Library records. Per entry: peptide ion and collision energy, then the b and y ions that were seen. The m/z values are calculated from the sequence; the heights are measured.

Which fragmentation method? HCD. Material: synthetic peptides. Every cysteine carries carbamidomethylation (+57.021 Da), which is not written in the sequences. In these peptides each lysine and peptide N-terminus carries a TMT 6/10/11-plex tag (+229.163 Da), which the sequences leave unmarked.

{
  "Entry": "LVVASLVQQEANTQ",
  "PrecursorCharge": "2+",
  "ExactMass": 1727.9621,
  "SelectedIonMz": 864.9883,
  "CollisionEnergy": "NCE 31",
  "peak_mz": [147.0764,248.1241,343.2543,362.1670,433.2041,442.3227,541.3911,562.2467,612.4282,690.3053,699.4603,812.5443,818.3639,911.6127,1039.6713,1167.7299,1296.7725,1367.8096,1481.8525],
  "y": [280,460,130,90,40,240,300,20,340,20,410,719,20,999,420,190,270,190,60],
  "annotation": ["y1","y2","b1","y3","y4","b2","b3","y5","b4","y6","b5","b6","y7","b7","b8","b9","b10","b11","b12"]
}

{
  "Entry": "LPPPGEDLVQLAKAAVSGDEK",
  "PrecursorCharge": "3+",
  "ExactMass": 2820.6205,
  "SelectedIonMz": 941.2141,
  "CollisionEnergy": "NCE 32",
  "peak_mz": [343.2543,376.2757,440.3070,505.3183,677.3668,717.4219,764.3987,837.9932,863.4672,909.0505,934.5043,944.0694,944.5690,980.0876,1005.5414,1029.6218,1143.1412,1159.1620,1191.6677,1240.1941],
  "y": [999,43,87,174,43,43,130,43,43,87,87,87,130,43,43,43,130,43,130,652],
  "annotation": ["b1","y1","b2","y2","y4","y10^2+","y5","y12^2+","y6","b13^2+","y7","y14^2+","b14^2+","b15^2+","y8","b16^2+","y18^2+","b19^2+","y19^2+","y20^2+"]
}

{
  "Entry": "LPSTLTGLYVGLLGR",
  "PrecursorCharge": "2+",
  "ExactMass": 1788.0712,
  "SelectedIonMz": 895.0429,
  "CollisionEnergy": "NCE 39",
  "peak_mz": [175.1190,232.1404,343.2543,345.2245,440.3070,458.3085,515.3300,527.3391,614.3984,628.3867,723.9194,741.4708,777.4617,842.5185,890.5458,899.5400,947.5673,1012.6240,1048.6150,1161.6990,1175.6874,1262.7467,1274.7557,1331.7772,1349.7787,1444.8613,1446.8315,1614.9668],
  "y": [110,30,999,40,30,30,70,40,60,60,20,40,80,30,40,130,140,100,140,80,60,60,20,50,80,20,989,20],
  "annotation": ["y1","y2","b1","y3","b2","y4","y5","b3","y6","b4","y14^2+","b5","y7","b6","y8","b7","y9","b8","y10","y11","b9","y12","b10","b11","y13","b12","y14","b14"]
}